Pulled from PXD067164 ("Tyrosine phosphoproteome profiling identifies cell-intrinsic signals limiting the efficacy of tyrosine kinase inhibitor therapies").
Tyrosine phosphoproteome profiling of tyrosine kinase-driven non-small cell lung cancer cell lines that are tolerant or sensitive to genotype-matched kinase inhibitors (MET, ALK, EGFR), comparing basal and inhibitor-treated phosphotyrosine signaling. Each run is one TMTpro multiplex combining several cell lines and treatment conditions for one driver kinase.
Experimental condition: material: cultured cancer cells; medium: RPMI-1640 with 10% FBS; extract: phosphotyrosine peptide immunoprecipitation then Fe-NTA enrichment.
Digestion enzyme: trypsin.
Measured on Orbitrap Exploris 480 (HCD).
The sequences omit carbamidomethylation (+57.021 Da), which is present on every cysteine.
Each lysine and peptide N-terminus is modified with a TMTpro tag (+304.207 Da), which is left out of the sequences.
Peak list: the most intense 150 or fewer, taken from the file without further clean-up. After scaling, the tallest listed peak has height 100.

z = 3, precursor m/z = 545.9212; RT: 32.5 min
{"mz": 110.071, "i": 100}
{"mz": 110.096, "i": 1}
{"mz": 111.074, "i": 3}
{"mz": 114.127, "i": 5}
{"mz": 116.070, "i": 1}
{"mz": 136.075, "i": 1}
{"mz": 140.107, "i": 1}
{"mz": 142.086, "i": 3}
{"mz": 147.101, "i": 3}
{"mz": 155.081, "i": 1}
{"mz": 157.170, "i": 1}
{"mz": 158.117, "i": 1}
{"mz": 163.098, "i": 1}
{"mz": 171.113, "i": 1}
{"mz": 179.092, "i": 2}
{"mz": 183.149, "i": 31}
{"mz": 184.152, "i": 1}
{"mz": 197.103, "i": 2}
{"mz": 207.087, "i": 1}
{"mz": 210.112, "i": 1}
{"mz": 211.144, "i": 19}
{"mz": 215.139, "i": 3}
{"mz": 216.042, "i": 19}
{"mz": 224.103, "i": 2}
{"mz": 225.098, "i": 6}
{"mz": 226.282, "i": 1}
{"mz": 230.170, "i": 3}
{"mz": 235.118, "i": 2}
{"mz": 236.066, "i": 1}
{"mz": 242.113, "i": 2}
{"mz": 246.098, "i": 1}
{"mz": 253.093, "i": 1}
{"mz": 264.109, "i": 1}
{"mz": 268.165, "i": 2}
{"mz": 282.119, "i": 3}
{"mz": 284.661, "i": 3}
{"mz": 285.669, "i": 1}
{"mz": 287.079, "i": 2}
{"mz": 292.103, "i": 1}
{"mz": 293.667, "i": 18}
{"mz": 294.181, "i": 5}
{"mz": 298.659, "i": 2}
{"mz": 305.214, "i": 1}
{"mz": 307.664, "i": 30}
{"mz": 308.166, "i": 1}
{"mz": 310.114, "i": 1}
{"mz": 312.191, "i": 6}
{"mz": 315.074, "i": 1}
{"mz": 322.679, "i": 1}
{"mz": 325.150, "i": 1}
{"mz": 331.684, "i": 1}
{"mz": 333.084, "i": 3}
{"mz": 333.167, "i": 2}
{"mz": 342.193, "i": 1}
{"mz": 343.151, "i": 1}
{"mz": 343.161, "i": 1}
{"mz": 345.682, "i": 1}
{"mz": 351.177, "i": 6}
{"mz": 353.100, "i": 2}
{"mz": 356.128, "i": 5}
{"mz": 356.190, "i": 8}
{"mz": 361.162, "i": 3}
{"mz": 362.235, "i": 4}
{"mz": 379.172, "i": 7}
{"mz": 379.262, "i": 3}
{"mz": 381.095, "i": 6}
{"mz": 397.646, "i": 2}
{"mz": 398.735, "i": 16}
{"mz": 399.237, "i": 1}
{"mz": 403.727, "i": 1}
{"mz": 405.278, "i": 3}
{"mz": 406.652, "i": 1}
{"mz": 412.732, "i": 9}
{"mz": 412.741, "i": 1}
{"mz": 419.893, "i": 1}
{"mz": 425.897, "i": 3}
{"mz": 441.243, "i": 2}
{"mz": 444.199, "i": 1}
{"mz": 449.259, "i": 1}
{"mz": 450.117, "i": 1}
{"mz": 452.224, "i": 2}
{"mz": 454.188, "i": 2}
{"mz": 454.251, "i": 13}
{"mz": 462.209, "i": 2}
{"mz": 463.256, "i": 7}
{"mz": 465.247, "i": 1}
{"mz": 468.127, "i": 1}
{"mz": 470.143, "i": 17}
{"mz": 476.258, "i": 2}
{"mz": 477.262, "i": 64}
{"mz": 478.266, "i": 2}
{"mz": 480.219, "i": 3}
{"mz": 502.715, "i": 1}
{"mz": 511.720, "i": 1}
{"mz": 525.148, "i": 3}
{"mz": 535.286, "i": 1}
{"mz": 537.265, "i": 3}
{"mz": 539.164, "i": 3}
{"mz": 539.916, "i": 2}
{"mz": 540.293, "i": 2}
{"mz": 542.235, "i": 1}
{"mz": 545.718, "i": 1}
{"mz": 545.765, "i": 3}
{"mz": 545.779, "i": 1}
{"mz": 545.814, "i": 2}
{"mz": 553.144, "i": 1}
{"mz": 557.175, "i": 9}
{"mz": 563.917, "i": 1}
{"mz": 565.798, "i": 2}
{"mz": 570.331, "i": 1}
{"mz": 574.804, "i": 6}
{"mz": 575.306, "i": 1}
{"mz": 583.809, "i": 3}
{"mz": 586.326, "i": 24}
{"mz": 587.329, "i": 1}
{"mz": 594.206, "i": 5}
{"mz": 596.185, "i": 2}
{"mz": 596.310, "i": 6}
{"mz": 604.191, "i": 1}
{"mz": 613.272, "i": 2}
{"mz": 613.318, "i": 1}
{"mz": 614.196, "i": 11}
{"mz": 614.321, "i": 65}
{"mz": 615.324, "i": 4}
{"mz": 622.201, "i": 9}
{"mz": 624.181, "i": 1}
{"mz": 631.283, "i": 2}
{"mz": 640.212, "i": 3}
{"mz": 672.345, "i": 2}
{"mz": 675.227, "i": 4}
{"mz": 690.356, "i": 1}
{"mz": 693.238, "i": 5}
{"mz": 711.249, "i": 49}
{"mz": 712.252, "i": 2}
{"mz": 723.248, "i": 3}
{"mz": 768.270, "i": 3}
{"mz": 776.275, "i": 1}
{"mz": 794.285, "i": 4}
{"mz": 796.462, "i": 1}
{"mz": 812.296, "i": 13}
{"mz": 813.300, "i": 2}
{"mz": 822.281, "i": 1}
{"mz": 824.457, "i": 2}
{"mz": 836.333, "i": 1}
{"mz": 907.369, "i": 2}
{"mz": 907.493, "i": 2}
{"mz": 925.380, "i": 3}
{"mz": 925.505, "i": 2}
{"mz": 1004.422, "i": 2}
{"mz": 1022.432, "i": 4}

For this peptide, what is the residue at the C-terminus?
A = alanine.

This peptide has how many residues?
Residue count: 12.

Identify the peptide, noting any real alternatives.
GDHPLTPGSHY[+79.9663]A (prob. 99%)

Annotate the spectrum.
[(110.071, "H immonium"), (111.074, "H immonium iso1"), (136.075, "Y immonium"), (155.081, "internal PG"), (183.149, "internal PL-CO"), (184.152, "internal PL-CO iso1"), (197.103, "internal SH-CO"), (207.087, "internal SH-H2O"), (211.144, "internal PL"), (215.139, "internal LT"), (216.042, "Y(ph) immonium"), (224.103, "internal PGS-H2O"), (225.098, "internal SH"), (235.118, "internal HP"), (242.113, "internal PGS"), (253.093, "internal DH"), (264.109, "internal GSH-H2O"), (282.119, "internal GSH"), (294.181, "internal PLT-H2O"), (298.659, "b3-H2O^2"), (305.214, "whole tag"), (307.664, "b3^2"), (308.166, "b3^2 iso1"), (312.191, "internal PLT"), (315.074, "y2-H2O"), (333.084, "y2"), (343.161, "internal TPGS"), (353.100, "internal HY[+79.9663]-CO"), (356.128, "y6^2"), (356.190, "b4^2"), (362.235, "b1"), (379.172, "internal PGSH"), (381.095, "internal HY[+79.9663]"), (397.646, "y7-H2O^2"), (403.727, "b5-H2O^2"), (406.652, "y7^2"), (412.732, "b5^2"), (450.117, "internal SHY[+79.9663]-H2O"), (454.188, "y8-H2O^2"), (454.251, "b6-H2O^2"), (463.256, "b6^2"), (468.127, "internal SHY[+79.9663]"), (470.143, "y3"), (477.262, "b2"), (478.266, "b2 iso1"), (502.715, "y9-H2O^2"), (511.720, "y9^2"), (525.148, "internal GSHY[+79.9663]"), (539.164, "y4-H2O"), (539.916, "precursor-H2O^3"), (540.293, "b8^2"), (557.175, "y4"), (574.804, "b9-H2O^2"), (575.306, "b9-H2O^2 iso1"), (583.809, "b9^2"), (586.326, "a3"), (587.329, "a3 iso1"), (596.185, "y5-H2O"), (596.310, "b3-H2O"), (614.196, "y5"), (614.321, "b3"), (615.324, "b3 iso1"), (622.201, "internal PGSHY[+79.9663]"), (693.238, "y6-H2O"), (711.249, "y6"), (712.252, "y6 iso1"), (794.285, "y7-H2O"), (796.462, "a5"), (812.296, "y7"), (813.300, "y7 iso1"), (824.457, "b5"), (907.369, "y8-H2O"), (907.493, "b6-H2O"), (925.380, "y8"), (925.505, "b6"), (1004.422, "y9-H2O"), (1022.432, "y9")]

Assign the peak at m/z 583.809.
m/z 583.809 is due to b9^2, that is, the first 9 residues (GDHPLTPGS), charge 2+.

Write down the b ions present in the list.
b1, b2, b3, b4, b5, b6, b8 and b9.

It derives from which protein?
Calcium release-activated calcium channel protein 1 (ORAI1, Q96D31), residues 290 to 301.